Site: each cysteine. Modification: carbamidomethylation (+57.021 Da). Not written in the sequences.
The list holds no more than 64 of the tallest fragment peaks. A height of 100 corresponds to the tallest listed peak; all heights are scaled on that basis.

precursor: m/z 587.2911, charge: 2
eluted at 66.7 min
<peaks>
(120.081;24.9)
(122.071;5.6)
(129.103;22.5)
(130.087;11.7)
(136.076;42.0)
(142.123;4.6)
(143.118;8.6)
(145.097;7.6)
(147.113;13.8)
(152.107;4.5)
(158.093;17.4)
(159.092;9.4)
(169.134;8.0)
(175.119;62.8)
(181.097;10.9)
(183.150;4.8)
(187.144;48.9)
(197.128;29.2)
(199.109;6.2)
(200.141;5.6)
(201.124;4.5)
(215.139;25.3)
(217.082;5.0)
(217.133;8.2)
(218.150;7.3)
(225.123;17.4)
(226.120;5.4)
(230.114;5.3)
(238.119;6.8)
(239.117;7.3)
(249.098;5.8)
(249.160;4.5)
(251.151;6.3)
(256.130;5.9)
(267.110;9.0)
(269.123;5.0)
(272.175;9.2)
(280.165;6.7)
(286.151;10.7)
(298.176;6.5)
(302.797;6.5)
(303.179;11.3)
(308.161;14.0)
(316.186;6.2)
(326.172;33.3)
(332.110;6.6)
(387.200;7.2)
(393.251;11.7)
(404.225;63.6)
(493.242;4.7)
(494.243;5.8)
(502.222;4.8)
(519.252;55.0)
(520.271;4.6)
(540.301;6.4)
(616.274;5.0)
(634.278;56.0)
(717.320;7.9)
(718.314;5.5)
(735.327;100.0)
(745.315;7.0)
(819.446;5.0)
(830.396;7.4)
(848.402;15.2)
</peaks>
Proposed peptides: {"[-17.0265]-QLTLTDDTQR": "secure"}
PTMs: cyclisation to pyroglutamate on the N-terminus
Monoisotopic mass: 1172.5673 Da
Precursor mass error: +0.3 ppm
Bonds covered: 8 of 9
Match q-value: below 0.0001
Protein: Aspartate--ammonia ligase (asnA, B4F0D5)
Position in protein: 264-273
Protein's organism: Proteus mirabilis
Labelled peaks: 158.09 = y(1)-NH3, 175.12 = y(1), 187.14 = internal LT-CO, 197.13 = a(2), 215.14 = internal LT, 217.08 = internal TD, 225.12 = b(2), 230.11 = internal TQ, 286.15 = y(2)-NH3, 298.18 = a(3), 303.18 = y(2), 308.16 = b(3)-H2O, 316.19 = internal TLT, 326.17 = b(3), 332.11 = internal TDD, 387.20 = y(3)-NH3, 404.23 = y(3), 502.22 = y(4)-NH3, 519.25 = y(4), 540.30 = b(5), 616.27 = y(5)-H2O, 634.28 = y(5), 717.32 = y(6)-H2O, 735.33 = y(6), 830.40 = y(7)-H2O, 848.40 = y(7)

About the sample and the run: The study's record names Candida albicans and Proteus mirabilis HI4320. Cleaved with trypsin. Data acquired on Q Exactive HF.